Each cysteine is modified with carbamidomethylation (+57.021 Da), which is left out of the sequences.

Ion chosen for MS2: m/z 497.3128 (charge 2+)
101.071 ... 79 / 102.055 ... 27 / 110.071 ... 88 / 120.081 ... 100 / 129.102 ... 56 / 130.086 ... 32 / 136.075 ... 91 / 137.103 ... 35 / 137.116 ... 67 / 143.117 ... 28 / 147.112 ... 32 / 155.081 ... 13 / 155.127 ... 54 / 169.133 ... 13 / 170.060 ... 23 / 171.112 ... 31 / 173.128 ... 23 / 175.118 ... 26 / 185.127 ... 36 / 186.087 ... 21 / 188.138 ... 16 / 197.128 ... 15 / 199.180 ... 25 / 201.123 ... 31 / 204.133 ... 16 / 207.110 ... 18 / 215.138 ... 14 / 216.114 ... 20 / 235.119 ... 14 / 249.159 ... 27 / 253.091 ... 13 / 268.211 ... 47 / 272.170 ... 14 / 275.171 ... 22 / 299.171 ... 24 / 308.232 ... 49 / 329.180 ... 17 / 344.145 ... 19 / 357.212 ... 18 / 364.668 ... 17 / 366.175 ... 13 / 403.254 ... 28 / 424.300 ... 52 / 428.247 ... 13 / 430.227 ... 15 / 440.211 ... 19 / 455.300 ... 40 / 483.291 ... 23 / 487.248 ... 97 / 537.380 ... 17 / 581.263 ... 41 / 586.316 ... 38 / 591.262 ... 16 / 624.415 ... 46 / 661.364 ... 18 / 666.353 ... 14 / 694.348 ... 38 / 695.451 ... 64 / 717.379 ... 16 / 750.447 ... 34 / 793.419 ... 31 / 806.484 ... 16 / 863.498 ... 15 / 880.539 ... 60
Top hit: LGQASLGVIK(+8)
Conf.: almost certain
PTMs: a heavy SILAC label on K10
Monoisotopic mass: 992.6110 Da
Mass error: +0.1 ppm
Intensity explained: 33%
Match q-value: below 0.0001
Protein: Nucleolar complex protein 3 homolog (NOC3L, Q8WTT2)
Organism: Homo sapiens
Ions assigned:
101.071 ... 79 (Q immonium) / 102.055 ... 27 (none) / 110.071 ... 88 (none) / 120.081 ... 100 (none) / 129.102 ... 56 (none) / 130.086 ... 32 (none) / 136.075 ... 91 (none) / 137.103 ... 35 (none) / 137.116 ... 67 (y1-H2O+) / 143.117 ... 28 (a2+) / 147.112 ... 32 (none) / 155.081 ... 13 (none) / 155.127 ... 54 (y1+) / 169.133 ... 13 (none) / 170.060 ... 23 (none) / 171.112 ... 31 (b2+) / 173.128 ... 23 (none) / 175.118 ... 26 (none) / 185.127 ... 36 (none) / 186.087 ... 21 (none) / 188.138 ... 16 (none) / 197.128 ... 15 (none) / 199.180 ... 25 (none) / 201.123 ... 31 (none) / 204.133 ... 16 (none) / 207.110 ... 18 (none) / 215.138 ... 14 (none) / 216.114 ... 20 (none) / 235.119 ... 14 (none) / 249.159 ... 27 (none) / 253.091 ... 13 (none) / 268.211 ... 47 (y2+) / 272.170 ... 14 (none) / 275.171 ... 22 (none) / 299.171 ... 24 (b3+) / 308.232 ... 49 (none) / 329.180 ... 17 (int(ASLG)) / 344.145 ... 19 (none) / 357.212 ... 18 (int(SLGV)) / 364.668 ... 17 (none) / 366.175 ... 13 (none) / 403.254 ... 28 (y8-H2O++) / 424.300 ... 52 (y4+) / 428.247 ... 13 (none) / 430.227 ... 15 (none) / 440.211 ... 19 (b5-NH3+) / 455.300 ... 40 (none) / 483.291 ... 23 (none) / 487.248 ... 97 (none) / 537.380 ... 17 (y5+) / 581.263 ... 41 (none) / 586.316 ... 38 (none) / 591.262 ... 16 (none) / 624.415 ... 46 (y6+) / 661.364 ... 18 (none) / 666.353 ... 14 (none) / 694.348 ... 38 (none) / 695.451 ... 64 (y7+) / 717.379 ... 16 (none) / 750.447 ... 34 (none) / 793.419 ... 31 (none) / 806.484 ... 16 (y8-NH3+) / 863.498 ... 15 (y9-NH3+) / 880.539 ... 60 (y9+)

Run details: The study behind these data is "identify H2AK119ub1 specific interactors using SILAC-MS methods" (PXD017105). The sample under study is from Homo sapiens. Sample details: strain: HEK293T; material: nuclear extract pull-down; extract: mononucleosome pull-down, in-gel digest; bait: H2AK119ub1 mononucleosome and unmodified H2A mononucleosome mixed. Digestion protease: trypsin. Mass spectrometer Q Exactive, fragmentation HCD.